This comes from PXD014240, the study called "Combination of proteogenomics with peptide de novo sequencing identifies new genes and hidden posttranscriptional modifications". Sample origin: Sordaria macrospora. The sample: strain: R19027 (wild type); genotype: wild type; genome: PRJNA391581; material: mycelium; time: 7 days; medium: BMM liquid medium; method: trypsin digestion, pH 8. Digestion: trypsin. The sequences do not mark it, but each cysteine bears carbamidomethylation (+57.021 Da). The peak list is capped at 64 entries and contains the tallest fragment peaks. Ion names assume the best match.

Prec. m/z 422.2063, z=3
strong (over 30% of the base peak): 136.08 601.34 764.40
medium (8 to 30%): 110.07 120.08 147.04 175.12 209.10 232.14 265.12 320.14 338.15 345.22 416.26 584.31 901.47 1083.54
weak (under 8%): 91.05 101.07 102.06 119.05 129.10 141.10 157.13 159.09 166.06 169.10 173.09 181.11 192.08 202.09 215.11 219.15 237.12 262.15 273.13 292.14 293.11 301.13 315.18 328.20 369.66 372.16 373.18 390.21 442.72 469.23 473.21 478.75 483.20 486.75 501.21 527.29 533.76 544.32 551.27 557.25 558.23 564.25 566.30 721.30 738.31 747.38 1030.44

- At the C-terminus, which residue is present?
  Arginine (R)

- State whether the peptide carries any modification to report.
  No.

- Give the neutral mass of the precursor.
  Neutral mass: 1263.597 Da; formula: (m/z − 1.00728) × 3.

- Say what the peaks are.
  175.12 (y1) | 232.14 (y2) | 345.22 (y3) | 416.26 (y4) | 544.32 (y5) | 601.34 (y6) | 764.40 (y7) | 901.47 (y8) | 486.75 (y9++) | 551.27 (y10++) | 293.11 (b2) | 501.21 (b4) | 721.30 (b6) | 215.11 (y2-NH3) | 328.20 (y3-NH3) | 527.29 (y5-NH3) | 584.31 (y6-NH3) | 747.38 (y7-NH3) | 442.72 (y8-NH3++) | 1083.54 (y10-H2O) | 483.20 (b4-H2O) | 265.12 (a2) | 473.21 (a4) | 181.11 (internal-AH-CO) | 209.10 (internal-AH) | 273.13 (internal-HY-CO) | 301.13 (internal-HY) | 320.14 (internal-EAH-H2O) | 338.15 (internal-EAH) | 101.07 (imm. Q) | 102.06 (imm. E) | 110.07 (imm. H) | 136.08 (imm. Y)

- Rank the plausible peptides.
  YEAHYGQALGR (confidence 0.99)

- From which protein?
  40S ribosomal protein S8 (SMACR_06264, A0A8S8ZEW7), residues 113 to 123.

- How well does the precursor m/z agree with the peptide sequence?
  The calculated m/z comes out at 422.2072, for an error of -2.0 ppm.

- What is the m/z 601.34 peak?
  Assignment for m/z 601.34: y6, i.e. the last 6 residues (GQALGR), charge 1+.

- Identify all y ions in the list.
  y1, y2, y3, y4, y5, y6, y7, y8, y9 and y10.